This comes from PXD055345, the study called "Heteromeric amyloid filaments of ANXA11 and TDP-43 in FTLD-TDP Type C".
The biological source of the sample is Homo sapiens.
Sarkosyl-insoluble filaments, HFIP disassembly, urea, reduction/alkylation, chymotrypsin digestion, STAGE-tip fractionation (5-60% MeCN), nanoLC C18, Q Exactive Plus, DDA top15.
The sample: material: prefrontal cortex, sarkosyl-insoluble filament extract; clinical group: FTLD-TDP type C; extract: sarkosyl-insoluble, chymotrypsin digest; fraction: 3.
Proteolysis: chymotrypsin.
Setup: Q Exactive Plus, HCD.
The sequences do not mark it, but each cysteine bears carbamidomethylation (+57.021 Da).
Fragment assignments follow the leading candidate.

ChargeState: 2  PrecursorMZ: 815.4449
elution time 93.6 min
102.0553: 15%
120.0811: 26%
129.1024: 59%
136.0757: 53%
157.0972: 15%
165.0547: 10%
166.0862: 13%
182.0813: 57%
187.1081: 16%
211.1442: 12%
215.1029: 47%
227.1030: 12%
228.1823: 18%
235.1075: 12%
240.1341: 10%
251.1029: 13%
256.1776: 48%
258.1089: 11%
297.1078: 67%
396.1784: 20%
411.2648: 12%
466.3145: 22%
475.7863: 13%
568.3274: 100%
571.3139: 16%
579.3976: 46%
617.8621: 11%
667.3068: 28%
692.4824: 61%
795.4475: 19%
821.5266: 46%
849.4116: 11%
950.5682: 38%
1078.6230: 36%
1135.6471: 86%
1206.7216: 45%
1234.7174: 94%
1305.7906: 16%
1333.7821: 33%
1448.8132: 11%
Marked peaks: 568.3274 [b10(2+)], 1234.7174 [b11], 1135.6471 [b10], 297.1078 [y2], 692.4824 [b6], 129.1024 [internal GV-CO], 182.0813 [y1], 136.0757 [Imm-Y], 256.1776 [b2], 215.1029 [internal VD], 579.3976 [b5], 821.5266 [b7], 1206.7216 [a11], 950.5682 [b8], 1078.6230 [b9], 1333.7821 [b12], 466.3145 [b4], 396.1784 [y3], 228.1823 [a2], 187.1081 [internal VD-CO], 1305.7906 [a12], 102.0553 [Imm-E], 157.0972 [internal GV], 475.7863 [b8(2+)], 211.1442 [internal PL], 411.2648 [b7(2+)], 1448.8132 [b13], 617.8621 [b11(2+)], 258.1089 [internal EQ]
Rank 1: RVPLLLEEQGVVDY
P(correct): 0.99
Modifications: none
Chemical formula: C74H120N18O23
Calculated mass: 1628.8774 Da
Precursor mass error: -1.3 ppm
Cleavages seen: 11 of 13